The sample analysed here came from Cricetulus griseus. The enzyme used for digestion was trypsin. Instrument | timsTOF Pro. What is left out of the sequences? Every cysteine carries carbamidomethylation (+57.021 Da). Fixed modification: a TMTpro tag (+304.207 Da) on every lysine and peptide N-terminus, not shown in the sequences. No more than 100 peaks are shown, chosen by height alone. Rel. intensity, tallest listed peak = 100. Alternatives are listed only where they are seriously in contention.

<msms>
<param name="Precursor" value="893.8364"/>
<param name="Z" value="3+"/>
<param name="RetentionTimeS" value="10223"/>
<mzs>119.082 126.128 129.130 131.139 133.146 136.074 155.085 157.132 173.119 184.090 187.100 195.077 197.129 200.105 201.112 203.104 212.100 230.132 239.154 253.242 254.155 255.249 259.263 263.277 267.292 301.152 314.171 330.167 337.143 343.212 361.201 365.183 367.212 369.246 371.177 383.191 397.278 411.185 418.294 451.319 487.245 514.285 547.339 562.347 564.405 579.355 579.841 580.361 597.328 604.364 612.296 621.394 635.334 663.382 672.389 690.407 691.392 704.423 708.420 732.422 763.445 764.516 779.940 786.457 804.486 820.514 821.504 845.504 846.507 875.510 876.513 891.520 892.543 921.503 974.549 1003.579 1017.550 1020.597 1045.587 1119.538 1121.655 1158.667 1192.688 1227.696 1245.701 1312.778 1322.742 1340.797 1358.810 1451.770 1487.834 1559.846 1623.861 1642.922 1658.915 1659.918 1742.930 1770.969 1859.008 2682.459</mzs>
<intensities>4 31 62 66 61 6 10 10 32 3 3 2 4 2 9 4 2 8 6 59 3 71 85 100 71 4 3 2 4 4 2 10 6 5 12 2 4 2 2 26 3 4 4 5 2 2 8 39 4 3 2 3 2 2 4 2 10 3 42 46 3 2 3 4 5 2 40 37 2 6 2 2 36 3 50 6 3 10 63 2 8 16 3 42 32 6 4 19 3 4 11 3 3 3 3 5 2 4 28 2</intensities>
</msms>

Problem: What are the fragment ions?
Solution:
| m/z | ion |
|---|---|
| 451.319 | y1 +K |
| 580.361 | y2 +E |
| 708.420 | y3 +Q |
| 821.504 | y4 +L |
| 1020.597 | y6 +QA |
| 1121.655 | y7 +T |
| 1192.688 | y8 +A |
| 418.294 | b1 +L |
| 547.339 | b2 +E |
| 604.364 | b3 +G |
| 732.422 | b4 +Q |
| 845.504 | b5 +L |
| 974.549 | b6 +E |
| 1045.587 | b7 +A |
| 1158.667 | b8 +L |
| 1245.701 | b9 +S |
| 1487.834 | b11 +LE |
| 1659.918 | b13 +AT |
| 1859.008 | b15 +QA |
| 562.347 | y2-H2O |
| 690.407 | y3-H2O |
| 691.392 | y3-NH3 |
| 804.486 | y4-NH3 |
| 875.510 | y5-NH3 |
| 1003.579 | y6-NH3 |
| 1227.696 | b9-H2O |
| 704.423 | a4 |
| 200.105 | int QA |
| 301.152 | int ATQ |
| 314.171 | int LEA |
| 330.167 | int SLE |
| 126.128 | reporter |
| 129.130 | reporter |
| 131.139 | reporter |
| 133.146 | reporter |
| 846.507 | b5 13C |
| 876.513 | y5-NH3 13C |

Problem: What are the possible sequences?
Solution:
* LEGQLEALSLEATQALQEK: 0.99

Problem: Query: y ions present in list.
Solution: y1, y2, y3, y4, y6, y7 and y8.

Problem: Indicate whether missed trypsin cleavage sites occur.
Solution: Missed cleavages: none.

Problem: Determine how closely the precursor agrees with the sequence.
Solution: Compared with the calculated m/z (893.8402), the error amounts to -4.2 ppm.

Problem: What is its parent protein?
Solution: Golgin subfamily A member 3 isoform X1 (Golga3, A0A9J7GW86), residues 427 to 445 (other genes whose proteins hold it: 1).